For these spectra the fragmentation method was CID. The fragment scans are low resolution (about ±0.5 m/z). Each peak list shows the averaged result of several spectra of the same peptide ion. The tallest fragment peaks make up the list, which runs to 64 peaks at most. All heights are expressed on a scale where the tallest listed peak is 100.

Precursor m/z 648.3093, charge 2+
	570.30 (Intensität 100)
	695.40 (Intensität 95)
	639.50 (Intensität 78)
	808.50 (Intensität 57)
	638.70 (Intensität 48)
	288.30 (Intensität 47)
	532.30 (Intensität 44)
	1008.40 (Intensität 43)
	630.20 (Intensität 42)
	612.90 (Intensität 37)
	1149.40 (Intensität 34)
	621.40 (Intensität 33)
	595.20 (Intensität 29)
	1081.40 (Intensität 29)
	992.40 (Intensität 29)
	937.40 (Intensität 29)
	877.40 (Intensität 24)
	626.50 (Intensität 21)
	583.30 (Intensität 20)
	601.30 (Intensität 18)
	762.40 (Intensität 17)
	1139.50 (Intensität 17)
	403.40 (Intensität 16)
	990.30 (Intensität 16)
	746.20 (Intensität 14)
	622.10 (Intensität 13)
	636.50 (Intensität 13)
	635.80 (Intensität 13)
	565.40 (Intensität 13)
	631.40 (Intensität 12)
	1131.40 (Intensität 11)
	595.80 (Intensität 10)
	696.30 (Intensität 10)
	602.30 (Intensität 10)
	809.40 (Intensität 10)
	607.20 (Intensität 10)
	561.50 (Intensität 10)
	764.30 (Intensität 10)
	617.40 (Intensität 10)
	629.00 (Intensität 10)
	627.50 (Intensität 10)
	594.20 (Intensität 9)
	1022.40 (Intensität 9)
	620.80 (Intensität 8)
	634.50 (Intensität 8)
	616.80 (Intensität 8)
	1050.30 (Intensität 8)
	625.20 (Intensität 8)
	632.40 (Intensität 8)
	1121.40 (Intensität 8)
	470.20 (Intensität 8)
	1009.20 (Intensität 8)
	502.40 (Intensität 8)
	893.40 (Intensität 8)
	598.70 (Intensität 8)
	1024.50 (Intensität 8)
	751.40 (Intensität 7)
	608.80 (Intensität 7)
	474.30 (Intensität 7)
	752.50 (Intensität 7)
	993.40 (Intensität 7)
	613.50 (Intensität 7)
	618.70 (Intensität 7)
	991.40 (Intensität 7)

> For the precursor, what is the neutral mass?
1294.604 Da; that is (m/z − 1.00728) times 2.

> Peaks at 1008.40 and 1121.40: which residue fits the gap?
A residue mass of 113.08, that of leucine or isoleucine (L/I), matches the observed gap of 113.00.

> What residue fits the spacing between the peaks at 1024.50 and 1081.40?
Delta = 56.90; match: glycine (G) (residue mass 57.02).

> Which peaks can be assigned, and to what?
y(2)	288.30
y(3)	403.40
b(5)-H2O	470.20
y(4)	532.30
b(6)-H2O	583.30
y(10) 2+	598.70
b(6)	601.30
precursor-H2O 2+	639.50
y(5)	695.40
y(5) isotope	696.30
b(7)	764.30
y(6)	808.50
y(6) isotope	809.40
b(8)	893.40
y(7)	937.40
b(9)-H2O	990.30
b(9)-H2O isotope	991.40
b(9)	1008.40
y(8)	1024.50
y(9)	1081.40
b(10)	1121.40

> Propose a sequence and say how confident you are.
{"VDGSELYEDIR": "confident"}

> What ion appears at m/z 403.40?
It is y(3) at m/z 403.40: the last 3 residues (DIR), charge 1+.